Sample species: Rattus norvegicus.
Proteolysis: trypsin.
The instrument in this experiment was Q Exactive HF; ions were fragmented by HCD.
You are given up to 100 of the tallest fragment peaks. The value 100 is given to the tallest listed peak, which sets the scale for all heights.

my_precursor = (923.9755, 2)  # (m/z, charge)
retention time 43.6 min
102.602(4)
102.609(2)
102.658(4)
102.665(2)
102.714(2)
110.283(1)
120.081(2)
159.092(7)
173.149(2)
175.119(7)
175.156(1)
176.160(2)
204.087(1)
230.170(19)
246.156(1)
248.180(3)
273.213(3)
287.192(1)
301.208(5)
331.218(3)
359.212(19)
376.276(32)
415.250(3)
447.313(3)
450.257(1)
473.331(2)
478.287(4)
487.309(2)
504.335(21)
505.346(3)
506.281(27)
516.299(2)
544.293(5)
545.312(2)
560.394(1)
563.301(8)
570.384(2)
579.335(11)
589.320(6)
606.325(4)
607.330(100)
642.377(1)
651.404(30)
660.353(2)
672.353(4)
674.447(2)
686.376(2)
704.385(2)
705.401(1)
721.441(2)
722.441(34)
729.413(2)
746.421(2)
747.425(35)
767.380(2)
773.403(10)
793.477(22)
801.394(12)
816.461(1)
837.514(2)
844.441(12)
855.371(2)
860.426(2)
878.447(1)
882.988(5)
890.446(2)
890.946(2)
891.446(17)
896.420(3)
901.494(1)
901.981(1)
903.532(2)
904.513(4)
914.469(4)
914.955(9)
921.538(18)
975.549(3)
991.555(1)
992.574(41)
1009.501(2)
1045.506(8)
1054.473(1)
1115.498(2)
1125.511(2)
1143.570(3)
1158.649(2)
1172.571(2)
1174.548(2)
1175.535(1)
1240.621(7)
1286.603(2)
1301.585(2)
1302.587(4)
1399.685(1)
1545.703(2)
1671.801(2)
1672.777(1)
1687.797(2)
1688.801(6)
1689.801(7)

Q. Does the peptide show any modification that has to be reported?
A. Yes, report a TMT 6/10/11-plex tag on the N-terminus, trioxidation on C5 and a TMT 6/10/11-plex tag on K12.

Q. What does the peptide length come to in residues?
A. 12 residues long.

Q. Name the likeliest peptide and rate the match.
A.
#1 [TMT6plex]-EFTPC[Trioxidation]AQAAFQK[TMT6plex] (90%)

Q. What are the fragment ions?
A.
- imm F, 120.08
- cleaved tag, 230.17
- a1, 331.22
- b1, 359.21
- y1, 376.28
- a2, 478.29
- y2-NH3, 487.31
- y2, 504.34
- b2, 506.28
- a3, 579.34
- b3-H2O, 589.32
- b3, 607.33
- y3, 651.40
- b4-H2O, 686.38
- b4, 704.39
- y4, 722.44
- y5, 793.48
- b5, 855.37
- y6-NH3, 904.51
- y6, 921.54
- y7-NH3, 975.55
- y7, 992.57
- b7, 1054.47
- b8, 1125.51
- y8, 1143.57
- y9, 1240.62

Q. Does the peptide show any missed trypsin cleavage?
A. No, none.

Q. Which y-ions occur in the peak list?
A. y1, y2, y3, y4, y5, y6, y7, y8 and y9.

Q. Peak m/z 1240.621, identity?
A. That's y9 at m/z 1240.621, in other words the last 9 residues (PCAQAAFQK), charge 1+.